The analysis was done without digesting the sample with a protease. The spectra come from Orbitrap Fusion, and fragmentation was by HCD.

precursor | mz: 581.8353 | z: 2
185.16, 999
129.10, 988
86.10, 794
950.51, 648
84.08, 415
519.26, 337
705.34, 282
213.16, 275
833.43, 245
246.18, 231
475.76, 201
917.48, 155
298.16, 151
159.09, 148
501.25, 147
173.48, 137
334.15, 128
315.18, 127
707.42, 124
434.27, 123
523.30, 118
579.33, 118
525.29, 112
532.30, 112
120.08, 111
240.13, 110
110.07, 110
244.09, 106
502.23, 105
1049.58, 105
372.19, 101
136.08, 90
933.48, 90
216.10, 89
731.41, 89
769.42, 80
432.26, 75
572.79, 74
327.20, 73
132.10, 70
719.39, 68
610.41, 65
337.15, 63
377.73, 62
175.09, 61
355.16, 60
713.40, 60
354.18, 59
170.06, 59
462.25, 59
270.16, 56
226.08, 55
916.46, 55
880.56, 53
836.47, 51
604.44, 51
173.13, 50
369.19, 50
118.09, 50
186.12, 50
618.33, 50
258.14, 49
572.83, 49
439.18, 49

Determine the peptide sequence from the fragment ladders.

Taking the precursor at m/z 581.8353 with its charge of 2+, we get a neutral mass of 1161.656 Da.

The y series goes from the C-terminus, and its starting value is water plus a proton (19.018):
y1 118.09: +99.07 = V
y2 246.18: +128.09 = K
y3 432.26: +186.08 = W
y4 579.33: +147.07 = F
y5 707.42: +128.09 = K
y6 836.47: +129.05 = E
y7 950.51: +114.04 = N
y8 1049.58: +99.07 = V
Difference between MH+ and the last y ion: 113.08 = L/I

b ladder as read from the N-terminus, with a proton (1.007) as the base:
b2 213.16: +212.15 = a gap that fits L/I + V (order open)
b3 327.20: +114.04 = N
b? 731.41: +404.21 = a gap (residues unknown)
b? 917.48: +186.07 = W
Remainder from the last b ion to MH+ minus water: 227.17 = a gap that fits K + V (order open)

The peptide assignment is LVNEKFWKV, for which the calculated mass is 1161.655 Da. Caveat: nothing in these steps tells L from I.

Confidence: almost certain
Ions assigned:
| m/z | ion |
|---|---|
| 118.09 | y1+ |
| 246.18 | y2+ |
| 432.26 | y3+ |
| 579.33 | y4+ |
| 707.42 | y5+ |
| 836.47 | y6+ |
| 950.51 | y7+ |
| 475.76 | y7++ |
| 1049.58 | y8+ |
| 525.29 | y8++ |
| 213.16 | b2+ |
| 327.20 | b3+ |
| 731.41 | b6+ |
| 917.48 | b7+ |
| 523.30 | b8++ |
| 933.48 | y7-NH3+ |
| 713.40 | b6-H2O+ |
| 185.16 | a2+ |
| 572.83 | precursor-H2O++ |
| 216.10 | int(NE-CO) |
| 226.08 | int(NE-H2O) |
| 240.13 | int(EK-H2O) |
| 244.09 | int(NE) |
| 258.14 | int(EK) |
| 315.18 | int(WK) |
| 334.15 | int(FW) |
| 354.18 | int(NEK-H2O) |
| 372.19 | int(NEK) |
| 462.25 | int(KFW) |
| 519.26 | int(NEKF) |
| 84.08 | imm(K-NH3) |
| 86.10 | imm(L/I) |
| 120.08 | imm(F) |
| 159.09 | imm(W) |